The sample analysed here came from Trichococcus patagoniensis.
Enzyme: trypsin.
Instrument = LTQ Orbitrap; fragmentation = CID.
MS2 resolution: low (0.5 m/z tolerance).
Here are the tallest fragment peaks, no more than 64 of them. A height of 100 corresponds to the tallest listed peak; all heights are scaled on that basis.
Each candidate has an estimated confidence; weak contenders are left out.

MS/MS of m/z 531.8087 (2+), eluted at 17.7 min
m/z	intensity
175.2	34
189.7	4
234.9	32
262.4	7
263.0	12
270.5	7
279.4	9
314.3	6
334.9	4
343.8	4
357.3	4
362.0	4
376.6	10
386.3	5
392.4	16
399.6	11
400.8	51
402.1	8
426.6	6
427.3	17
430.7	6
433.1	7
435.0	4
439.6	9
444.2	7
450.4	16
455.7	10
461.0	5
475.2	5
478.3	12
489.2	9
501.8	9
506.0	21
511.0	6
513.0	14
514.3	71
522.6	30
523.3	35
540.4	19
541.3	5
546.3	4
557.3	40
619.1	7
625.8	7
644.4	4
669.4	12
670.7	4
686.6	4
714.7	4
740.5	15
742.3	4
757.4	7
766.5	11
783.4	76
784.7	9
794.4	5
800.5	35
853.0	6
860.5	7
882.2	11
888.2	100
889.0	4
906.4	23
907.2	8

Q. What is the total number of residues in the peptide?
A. The peptide has 8 residues.

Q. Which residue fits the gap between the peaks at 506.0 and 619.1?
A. Observed difference: 113.1. Matching residue: leucine or isoleucine (L/I). Residue mass: 113.1.

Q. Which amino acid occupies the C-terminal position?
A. Arginine (R).

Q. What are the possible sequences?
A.
- YVNEIIRR - secure

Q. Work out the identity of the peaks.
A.
* 175.2 = y1
* 234.9 = a2
* 263.0 = b2
* 279.4 = y4(2+)
* 343.8 = y5(2+)
* 400.8 = y6(2+)
* 427.3 = y3-17
* 444.2 = y3
* 450.4 = y7(2+)
* 489.2 = b4-17
* 506.0 = b4
* 522.6 = precursor-18(2+)
* 557.3 = y4
* 619.1 = b5
* 669.4 = y5-17
* 800.5 = y6
* 888.2 = b7
* 889.0 = b7 isotope

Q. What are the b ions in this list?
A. b2, b4, b5 and b7.

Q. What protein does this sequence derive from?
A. Large ribosomal subunit protein uL6 (rplF, A0A2T5IP81), residues 164 to 171.

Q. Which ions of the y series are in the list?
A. y1, y3, y4, y5, y6 and y7.